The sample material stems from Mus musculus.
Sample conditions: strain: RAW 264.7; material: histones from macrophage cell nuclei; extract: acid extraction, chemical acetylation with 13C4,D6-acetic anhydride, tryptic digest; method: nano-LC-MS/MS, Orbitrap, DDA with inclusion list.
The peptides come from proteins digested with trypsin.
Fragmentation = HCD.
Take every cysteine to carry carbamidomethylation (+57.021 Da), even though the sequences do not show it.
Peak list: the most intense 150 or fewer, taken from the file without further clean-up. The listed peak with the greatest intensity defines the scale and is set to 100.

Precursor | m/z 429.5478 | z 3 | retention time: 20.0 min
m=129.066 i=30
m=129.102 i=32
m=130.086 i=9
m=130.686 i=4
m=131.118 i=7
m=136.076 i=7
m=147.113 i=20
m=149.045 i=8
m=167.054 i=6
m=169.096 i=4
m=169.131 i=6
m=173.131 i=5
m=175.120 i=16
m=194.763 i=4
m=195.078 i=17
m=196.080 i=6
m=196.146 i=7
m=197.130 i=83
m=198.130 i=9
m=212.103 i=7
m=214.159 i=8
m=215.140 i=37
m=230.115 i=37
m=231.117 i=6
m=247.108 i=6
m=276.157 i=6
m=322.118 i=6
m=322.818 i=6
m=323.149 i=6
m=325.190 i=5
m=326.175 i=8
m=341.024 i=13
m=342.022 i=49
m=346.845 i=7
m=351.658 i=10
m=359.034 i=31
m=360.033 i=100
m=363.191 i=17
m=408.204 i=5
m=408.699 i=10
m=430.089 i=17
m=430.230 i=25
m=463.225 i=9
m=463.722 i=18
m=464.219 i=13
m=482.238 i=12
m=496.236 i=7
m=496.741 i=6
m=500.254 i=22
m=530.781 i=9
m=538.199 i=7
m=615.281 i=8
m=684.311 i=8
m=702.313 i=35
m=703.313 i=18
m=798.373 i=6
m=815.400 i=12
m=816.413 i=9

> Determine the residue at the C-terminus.
K, that is, lysine.

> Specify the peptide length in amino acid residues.
11 residues long.

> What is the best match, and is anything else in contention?
EITQISDHSEK - 0.99

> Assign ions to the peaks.
- 147.113: y1+
- 276.157: y2+
- 363.191: y3+
- 500.254: y4+
- 615.281: y5+
- 702.313: y6+
- 351.658: y6++
- 815.400: y7+
- 408.204: y7++
- 129.102: y1-H2O+
- 130.086: y1-NH3+
- 482.238: y4-H2O+
- 684.311: y6-H2O+
- 798.373: y7-NH3+
- 463.225: y8-H2O++
- 463.722: y8-NH3++
- 326.175: b3-H2O+
- 215.140: a2+
- 703.313: y6+ iso1

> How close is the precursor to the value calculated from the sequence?
m/z calculated: 429.5456. Resulting error: +5.1 ppm.